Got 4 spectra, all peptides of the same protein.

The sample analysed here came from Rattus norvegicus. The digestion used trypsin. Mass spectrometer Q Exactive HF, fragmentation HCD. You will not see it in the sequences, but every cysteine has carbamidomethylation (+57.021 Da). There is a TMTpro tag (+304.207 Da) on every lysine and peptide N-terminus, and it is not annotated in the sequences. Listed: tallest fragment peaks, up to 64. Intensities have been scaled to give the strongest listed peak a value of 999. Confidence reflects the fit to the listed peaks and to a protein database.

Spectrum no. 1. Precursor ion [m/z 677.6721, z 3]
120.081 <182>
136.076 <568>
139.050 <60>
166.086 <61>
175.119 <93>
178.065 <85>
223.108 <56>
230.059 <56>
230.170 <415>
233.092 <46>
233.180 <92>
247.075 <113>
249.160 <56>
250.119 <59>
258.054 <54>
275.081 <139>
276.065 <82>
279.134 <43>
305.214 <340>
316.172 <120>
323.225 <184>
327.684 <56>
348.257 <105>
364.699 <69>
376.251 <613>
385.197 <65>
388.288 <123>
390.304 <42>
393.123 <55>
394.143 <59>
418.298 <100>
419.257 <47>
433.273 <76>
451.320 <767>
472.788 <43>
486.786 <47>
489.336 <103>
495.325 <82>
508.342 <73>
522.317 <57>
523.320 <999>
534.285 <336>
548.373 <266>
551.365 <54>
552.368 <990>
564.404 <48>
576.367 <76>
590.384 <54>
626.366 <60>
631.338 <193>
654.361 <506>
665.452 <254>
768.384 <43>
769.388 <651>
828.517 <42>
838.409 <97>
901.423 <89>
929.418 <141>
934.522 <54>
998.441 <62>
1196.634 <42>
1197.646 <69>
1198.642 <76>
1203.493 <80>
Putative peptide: AFMDCCNYITK
Match probability: 99%
What each peak is: 523.320: b2, 552.368: y2, 451.320: y1, 769.388: b4, 376.251: b1, 136.076: Y immonium, 654.361: b3, 305.214: whole tag, 665.452: y3, 120.081: F immonium, 929.418: b5, 275.081: int CN, 247.075: int MD, 348.257: a1, 901.423: a5, 495.325: a2, 276.065: int DC, 1203.493: b7, 626.366: a3, 394.143: int FMD, 828.517: y4

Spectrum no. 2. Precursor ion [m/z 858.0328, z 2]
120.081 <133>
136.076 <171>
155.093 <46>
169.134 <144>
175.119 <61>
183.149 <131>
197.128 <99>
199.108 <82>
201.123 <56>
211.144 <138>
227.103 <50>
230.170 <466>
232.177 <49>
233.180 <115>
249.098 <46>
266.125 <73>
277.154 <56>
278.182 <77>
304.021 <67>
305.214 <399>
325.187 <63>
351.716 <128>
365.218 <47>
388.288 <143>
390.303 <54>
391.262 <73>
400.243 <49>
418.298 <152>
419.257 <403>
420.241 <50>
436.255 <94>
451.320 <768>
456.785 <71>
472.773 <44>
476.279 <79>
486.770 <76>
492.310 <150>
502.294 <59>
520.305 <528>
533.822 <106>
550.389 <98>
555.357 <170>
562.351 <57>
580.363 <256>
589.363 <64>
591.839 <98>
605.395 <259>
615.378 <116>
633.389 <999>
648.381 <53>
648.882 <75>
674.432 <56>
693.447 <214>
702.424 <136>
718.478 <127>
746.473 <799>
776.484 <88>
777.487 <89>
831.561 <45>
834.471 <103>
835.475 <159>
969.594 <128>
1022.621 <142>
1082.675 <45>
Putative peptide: NTLIIYLEK
Match probability: 99%
What each peak is: 633.389: b3, 746.473: b4, 451.320: y1, 520.305: b2, 419.257: b1, 305.214: whole tag, 605.395: a3, 580.363: y2, 693.447: y3, 136.076: Y immonium, 492.310: a2, 1022.621: b6, 969.594: y5, 718.478: a4, 615.378: b3-H2O, 391.262: a1, 502.294: b2-H2O, 562.351: y2-H2O, 277.154: int IY, 420.241: y4-NH3 2+, 1082.675: y6

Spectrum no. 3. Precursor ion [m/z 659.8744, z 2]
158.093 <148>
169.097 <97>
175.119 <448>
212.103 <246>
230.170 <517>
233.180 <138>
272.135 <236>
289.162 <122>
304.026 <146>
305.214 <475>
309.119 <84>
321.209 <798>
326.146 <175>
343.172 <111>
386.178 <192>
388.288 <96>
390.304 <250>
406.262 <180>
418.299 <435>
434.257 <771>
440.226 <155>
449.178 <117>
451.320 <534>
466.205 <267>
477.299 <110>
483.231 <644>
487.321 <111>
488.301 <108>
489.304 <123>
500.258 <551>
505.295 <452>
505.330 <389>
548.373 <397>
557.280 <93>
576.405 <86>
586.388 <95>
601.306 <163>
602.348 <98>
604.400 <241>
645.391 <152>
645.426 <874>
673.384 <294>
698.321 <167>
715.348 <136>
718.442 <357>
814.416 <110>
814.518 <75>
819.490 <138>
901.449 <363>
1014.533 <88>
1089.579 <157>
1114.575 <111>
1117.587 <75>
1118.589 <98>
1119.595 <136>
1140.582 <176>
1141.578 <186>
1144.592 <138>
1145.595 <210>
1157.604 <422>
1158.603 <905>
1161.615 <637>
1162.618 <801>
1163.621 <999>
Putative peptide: LSVNTPNNR
Match probability: 99%
What each peak is: 483.231: y4-NH3, 500.258: y4, 305.214: whole tag, 175.119: y1, 418.299: b1, 505.330: b2, 901.449: y8, 718.442: b4, 390.304: a1, 604.400: b3, 272.135: y2-NH3, 386.178: y3-NH3, 326.146: int PNN, 698.321: y6-NH3, 601.306: y5, 158.093: y1-NH3, 819.490: b5, 715.348: y6, 289.162: y2, 487.321: b2-H2O, 814.416: y7, 586.388: b3-H2O, 576.405: a3

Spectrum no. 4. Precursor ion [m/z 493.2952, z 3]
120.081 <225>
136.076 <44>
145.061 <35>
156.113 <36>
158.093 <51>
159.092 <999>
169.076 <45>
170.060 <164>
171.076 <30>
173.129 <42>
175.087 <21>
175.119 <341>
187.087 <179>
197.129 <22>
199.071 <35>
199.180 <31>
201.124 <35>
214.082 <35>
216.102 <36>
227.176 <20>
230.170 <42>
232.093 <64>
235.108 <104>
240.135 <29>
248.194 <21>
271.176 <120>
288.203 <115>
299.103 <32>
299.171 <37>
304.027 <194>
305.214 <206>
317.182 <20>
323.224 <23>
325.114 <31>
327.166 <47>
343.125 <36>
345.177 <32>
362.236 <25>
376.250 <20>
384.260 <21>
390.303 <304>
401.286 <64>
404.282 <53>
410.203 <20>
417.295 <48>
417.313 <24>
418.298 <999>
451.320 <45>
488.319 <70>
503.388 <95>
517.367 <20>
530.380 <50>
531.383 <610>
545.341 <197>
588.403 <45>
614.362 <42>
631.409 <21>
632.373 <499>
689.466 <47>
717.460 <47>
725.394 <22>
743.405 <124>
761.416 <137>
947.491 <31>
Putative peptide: LLWESGSLLR
Match probability: 99%
What each peak is: 159.092: W immonium, 418.298: b1, 531.383: b2, 632.373: y6, 175.119: y1, 390.303: a1, 305.214: whole tag, 545.341: y5, 761.416: y7, 743.405: y7-H2O, 271.176: y2-NH3, 288.203: y2, 503.388: a2, 488.319: y4, 232.093: int SGS, 401.286: y3, 158.093: y1-NH3, 717.460: b3, 689.466: a3, 173.129: int SL-CO, 614.362: y6-H2O, 214.082: int SGS-H2O, 145.061: int SG, 201.124: int SL, 345.177: int SGSL, 947.491: y8, 199.180: int LL-CO, 384.260: y3-NH3, 227.176: int LL

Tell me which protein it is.
Complement C3 (C3, P01026).